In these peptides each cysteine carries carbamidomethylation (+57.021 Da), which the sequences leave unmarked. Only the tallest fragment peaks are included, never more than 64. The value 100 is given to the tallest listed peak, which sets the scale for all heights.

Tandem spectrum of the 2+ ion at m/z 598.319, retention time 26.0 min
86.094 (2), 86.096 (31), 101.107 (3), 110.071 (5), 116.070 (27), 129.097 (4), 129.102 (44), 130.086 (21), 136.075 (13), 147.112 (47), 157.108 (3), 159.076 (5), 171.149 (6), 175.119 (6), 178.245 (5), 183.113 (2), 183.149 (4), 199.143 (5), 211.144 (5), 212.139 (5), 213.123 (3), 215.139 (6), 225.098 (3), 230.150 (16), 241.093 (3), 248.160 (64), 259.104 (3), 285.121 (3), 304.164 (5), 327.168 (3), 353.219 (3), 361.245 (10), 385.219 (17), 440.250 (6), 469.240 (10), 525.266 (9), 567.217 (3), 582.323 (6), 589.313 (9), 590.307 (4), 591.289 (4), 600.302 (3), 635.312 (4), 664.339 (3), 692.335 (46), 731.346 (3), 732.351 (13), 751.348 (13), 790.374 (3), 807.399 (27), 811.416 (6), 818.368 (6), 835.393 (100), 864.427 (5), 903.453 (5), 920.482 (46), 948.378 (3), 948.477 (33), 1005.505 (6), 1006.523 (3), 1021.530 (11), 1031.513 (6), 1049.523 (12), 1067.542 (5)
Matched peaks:
m/z 147.112: y1 +K
m/z 248.160: y2 +T
m/z 361.245: y3 +I
m/z 811.416: y7
m/z 385.219: b3 +RID
m/z 635.312: b5 +SY
m/z 692.335: b6 +G
m/z 835.393: b7 +E(+14.02)
m/z 948.477: b8 +I
m/z 1049.523: b9 +T
m/z 525.266: b9^2
m/z 129.102: y1-18
m/z 130.086: y1-17
m/z 230.150: y2-18
m/z 818.368: b7-17
m/z 1031.513: b9-18
m/z 664.339: a6
m/z 807.399: a7
m/z 920.482: a8
m/z 1021.530: a9
m/z 589.313: parent-18^2
m/z 215.139: internal-IT
m/z 86.096: immonium L/I
m/z 101.107: immonium K
m/z 136.075: immonium Y
Best hit: RIDSYGE(+14.02)ITK (90%)
Mods: methylation on E7
Chemical formula: C52H86N14O18
Monoisotopic mass: 1194.6245 Da
Share of listed intensity explained: 74%
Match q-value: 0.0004
Neutral mass: 1194.623 Da

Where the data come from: The biological material was derived from Prevotella intermedia ATCC 25611 = DSM 20706. Anaerobic culture 24 h; membrane, vesicle and culture fluid fractions; partial TFMS deglycosylation; SDS-PAGE into 12 gel segments, in-gel trypsin digestion; nanoLC-MS/MS on Orbitrap Fusion Lumos with FAIMS (-25/-45 V), HCD and targeted CID. Sample details: strain: ATCC 25611; medium: brain-heart infusion and tryptic soy broth with hemin, vitamin K and cysteine; time: 24 h growth. Proteins were subjected to digestion with trypsin. Spectrometer: Orbitrap Fusion Lumos.